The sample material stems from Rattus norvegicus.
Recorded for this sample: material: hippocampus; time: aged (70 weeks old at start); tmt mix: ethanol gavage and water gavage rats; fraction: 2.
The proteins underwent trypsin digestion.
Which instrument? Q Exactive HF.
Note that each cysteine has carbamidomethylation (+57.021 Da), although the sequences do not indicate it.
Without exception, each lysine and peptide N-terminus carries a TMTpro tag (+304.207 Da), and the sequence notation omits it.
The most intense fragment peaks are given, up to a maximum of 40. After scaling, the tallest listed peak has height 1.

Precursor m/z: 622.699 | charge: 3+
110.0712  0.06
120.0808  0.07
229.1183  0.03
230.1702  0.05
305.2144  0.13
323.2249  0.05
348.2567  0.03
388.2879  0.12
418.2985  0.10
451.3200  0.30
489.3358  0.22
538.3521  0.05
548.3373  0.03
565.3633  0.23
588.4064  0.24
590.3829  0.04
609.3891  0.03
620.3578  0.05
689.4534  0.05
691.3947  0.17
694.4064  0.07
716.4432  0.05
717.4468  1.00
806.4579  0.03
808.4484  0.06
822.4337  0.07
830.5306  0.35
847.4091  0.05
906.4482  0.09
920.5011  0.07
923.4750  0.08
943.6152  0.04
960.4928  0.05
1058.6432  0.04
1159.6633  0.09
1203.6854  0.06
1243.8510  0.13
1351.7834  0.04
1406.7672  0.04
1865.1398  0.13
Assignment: LAVEILDNENK [0.99]
Mods: only the fixed ones; Theoretical neutral mass: 1865.0755 Da; Intensity explained: 67%; Cleavages seen: 10 of 10; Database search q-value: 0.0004; Taxon: Rattus norvegicus; Observed mass: 1865.075 Da
Explained peaks: int. VE at 229.12, cleaved tag at 305.21, b1 at 418.30, y1 at 451.32, b2 at 489.34, y2-NH3 at 548.34, y2 at 565.36, b3 at 588.41, a4 at 689.45, y3 at 694.41, b4 at 717.45, y4 at 808.45, b5 at 830.53, y5-NH3 at 906.45, y5 at 923.48, b6 at 943.62, b7 at 1058.64